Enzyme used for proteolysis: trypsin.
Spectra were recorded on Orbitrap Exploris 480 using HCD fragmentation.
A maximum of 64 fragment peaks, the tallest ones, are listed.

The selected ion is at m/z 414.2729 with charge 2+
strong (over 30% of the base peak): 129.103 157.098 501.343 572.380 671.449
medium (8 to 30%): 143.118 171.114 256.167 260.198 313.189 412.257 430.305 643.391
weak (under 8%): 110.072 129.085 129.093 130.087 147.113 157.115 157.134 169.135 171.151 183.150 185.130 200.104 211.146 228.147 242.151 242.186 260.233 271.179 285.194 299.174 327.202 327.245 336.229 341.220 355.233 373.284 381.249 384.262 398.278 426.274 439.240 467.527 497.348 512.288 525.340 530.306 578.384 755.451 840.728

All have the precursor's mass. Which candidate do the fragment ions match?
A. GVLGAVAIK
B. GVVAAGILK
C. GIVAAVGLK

GVVAAGILK, listed as B.

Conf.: 99%
Matched peaks:
129.103: a2
130.087: y1-NH3
143.118: internal VA-CO
147.113: y1
157.098: b2
171.114: internal VA
200.104: internal AAG
242.151: internal VAA
242.186: y2-H2O
256.167: b3
260.198: y2
299.174: internal VAAG
313.189: internal AAGI
327.202: b4
336.229: y7^2+
341.220: internal VVAA
355.233: internal AGIL
373.284: y3
430.305: y4
501.343: y5
572.380: y6
671.449: y7